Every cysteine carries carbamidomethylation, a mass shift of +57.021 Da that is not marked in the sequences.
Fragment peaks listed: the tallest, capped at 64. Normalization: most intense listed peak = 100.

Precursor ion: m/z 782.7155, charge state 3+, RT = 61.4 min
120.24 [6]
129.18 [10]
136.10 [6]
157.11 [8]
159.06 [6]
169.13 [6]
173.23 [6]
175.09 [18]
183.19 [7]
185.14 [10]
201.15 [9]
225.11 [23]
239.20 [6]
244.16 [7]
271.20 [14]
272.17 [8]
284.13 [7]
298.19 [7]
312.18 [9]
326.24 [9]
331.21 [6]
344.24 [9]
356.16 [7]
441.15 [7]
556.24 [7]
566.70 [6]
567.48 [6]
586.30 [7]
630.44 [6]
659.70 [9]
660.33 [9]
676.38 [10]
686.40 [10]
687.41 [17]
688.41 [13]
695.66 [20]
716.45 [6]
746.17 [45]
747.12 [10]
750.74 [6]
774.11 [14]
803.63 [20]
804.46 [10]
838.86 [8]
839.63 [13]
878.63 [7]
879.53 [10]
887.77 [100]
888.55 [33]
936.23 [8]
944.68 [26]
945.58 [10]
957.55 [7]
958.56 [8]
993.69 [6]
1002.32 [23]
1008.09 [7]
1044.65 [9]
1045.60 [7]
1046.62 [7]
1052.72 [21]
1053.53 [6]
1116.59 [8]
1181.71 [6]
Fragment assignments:
y1 +R 175.09
y6 676.38
y11^2+ 566.70
y13^2+ +GE 660.33
y14^2+ +A 695.66
y15^2+ +T 746.17
y16^2+ +D 803.63
y17^2+ +A 838.86
y18^2+ +P 887.77
y19^2+ +N 944.68
y20^2+ +D 1002.32
y21^2+ +T 1052.72
b9 957.55
y1-18 157.11
y2-18 244.16
y10-17 1044.65
y14-18^2+ 686.40
y18-18^2+ 878.63
b2-18 225.11
b3-18 326.24
b4-18 441.15
b5-17 556.24
b3 or y3-17 344.24
immonium F 120.24
y10-17 isotope 1045.60
Best match: (+42.01)-TVTDNPADTAGEATAGRPAFVSR - 0.99
PTMs: acetylation on the N-terminus | Precursor mass error: -0.0 ppm | Share of listed intensity explained: 54% | Bond coverage: 12 of 22 | Protein's organism: Mycolicibacterium smegmatis | Observed mass: 2345.125 Da

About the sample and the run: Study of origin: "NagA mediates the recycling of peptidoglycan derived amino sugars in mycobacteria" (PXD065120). In terms of species, the sample is from Mycolicibacterium smegmatis. Recorded for this sample: material: whole cells; medium: Middlebrook 7H9; time: mid-exponential phase (OD600 0.8); genotype: nagA deletion mutant. Enzyme used for proteolysis: trypsin. The instrument used was Orbitrap Fusion. Fragment tolerance: 0.5 m/z.